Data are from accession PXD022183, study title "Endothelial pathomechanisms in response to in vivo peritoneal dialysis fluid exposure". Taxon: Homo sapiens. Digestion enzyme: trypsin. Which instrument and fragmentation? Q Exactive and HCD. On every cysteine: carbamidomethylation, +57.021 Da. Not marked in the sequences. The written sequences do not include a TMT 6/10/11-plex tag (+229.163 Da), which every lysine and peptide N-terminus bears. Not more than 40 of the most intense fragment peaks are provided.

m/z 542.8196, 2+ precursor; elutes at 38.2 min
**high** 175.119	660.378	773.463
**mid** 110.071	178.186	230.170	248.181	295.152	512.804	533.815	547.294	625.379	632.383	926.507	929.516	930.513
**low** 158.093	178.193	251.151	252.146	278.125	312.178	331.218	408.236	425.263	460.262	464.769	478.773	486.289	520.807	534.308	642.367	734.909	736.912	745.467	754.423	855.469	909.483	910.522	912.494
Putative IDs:
1) TESIIHR, very strong, 99%
Elemental formula: C44[13C]4H82N13[15N]O14; Theoretical neutral mass: 1083.6239 Da; Mass error: +0.6 ppm; Matched intensity: 66%; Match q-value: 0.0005; Species: Homo sapiens; Order not shown by the fragments: none
Interpreted peaks:
  175.12 y1
  312.18 y2
  425.26 y3
  625.38 y5
  754.42 y6
  331.22 b1
  460.26 b2
  547.29 b3
  660.38 b4
  773.46 b5
  910.52 b6
  158.09 y1-NH3
  295.15 y2-NH3
  408.24 y3-NH3
  642.37 b4-H2O
  632.38 a4
  745.47 a5
  533.82 precursor-H2O++
  534.31 precursor-NH3++
  251.15 int(IH)
  110.07 imm(H)
  230.17 whole tag